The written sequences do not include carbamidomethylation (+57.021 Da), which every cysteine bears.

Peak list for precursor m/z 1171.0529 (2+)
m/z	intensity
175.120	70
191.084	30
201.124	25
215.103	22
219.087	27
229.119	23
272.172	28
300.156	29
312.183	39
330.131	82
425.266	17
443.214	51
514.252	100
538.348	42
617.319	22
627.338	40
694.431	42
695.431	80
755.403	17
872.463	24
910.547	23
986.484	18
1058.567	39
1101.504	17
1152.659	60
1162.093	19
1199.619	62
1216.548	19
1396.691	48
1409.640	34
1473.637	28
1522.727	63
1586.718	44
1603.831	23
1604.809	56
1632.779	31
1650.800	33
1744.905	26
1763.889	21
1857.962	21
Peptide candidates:
1) DVDLALQLEQDDDAM[+15.9949]DLLHR: near certain, 99%
PTMs: oxidation on M15
Intensity explained: 51%
Bonds covered: 13 of 19
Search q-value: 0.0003
Protein: Phosphate-specific transport system accessory protein PhoU (SRIMR7_16395, A0ABY3Z0C0)
Protein's organism: Streptomyces rimosus
Measured neutral mass: 2340.091 Da
What each peak is: y1 = 175.120; int. DL-CO = 201.124; b2 = 215.103; int. DL = 229.119; int. DLA = 300.156; y2 = 312.183; b3 = 330.131; y3 = 425.266; b4 = 443.214; b5 = 514.252; y4 = 538.348; b6 = 627.338; b7 = 755.403; y8 = 986.484; y9 = 1101.504; y12-CH4SO = 1409.640; y12 = 1473.637; y13-CH4SO = 1522.727; y13 = 1586.718

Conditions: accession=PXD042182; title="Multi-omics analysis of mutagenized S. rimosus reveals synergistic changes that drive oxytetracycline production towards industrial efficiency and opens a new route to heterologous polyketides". Origin (species): Streptomyces rimosus subsp. rimosus. Conditions of this sample: material: cells. The protein sample was treated with trypsin for digestion. Recorded on Q Exactive HF. Fragment peaks have been charge-reduced to 1+ wherever their charge could be determined.